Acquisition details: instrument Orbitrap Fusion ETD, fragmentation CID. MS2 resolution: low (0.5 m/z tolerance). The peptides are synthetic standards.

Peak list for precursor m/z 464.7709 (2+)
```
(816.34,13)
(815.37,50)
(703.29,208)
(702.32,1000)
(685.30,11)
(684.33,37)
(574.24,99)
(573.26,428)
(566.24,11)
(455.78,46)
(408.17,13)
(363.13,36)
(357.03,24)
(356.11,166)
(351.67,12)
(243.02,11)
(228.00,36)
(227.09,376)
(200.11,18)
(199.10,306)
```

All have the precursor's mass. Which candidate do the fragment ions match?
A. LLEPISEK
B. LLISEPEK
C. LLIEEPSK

Option A. Compare the matched b and y ions: 9 for A, 5 for B and 5 for C.

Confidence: near certain
Peaks accounted for: 199.10 is a(2) | 227.09 is b(2) | 356.11 is b(3) | 357.03 is b(3)+i | 363.13 is y(3) | 455.78 is precursor-H2O^2 | 566.24 is b(5) | 573.26 is y(5) | 574.24 is y(5)+i | 684.33 is y(6)-H2O | 702.32 is y(6) | 703.29 is y(6)+i | 815.37 is y(7) | 816.34 is y(7)+i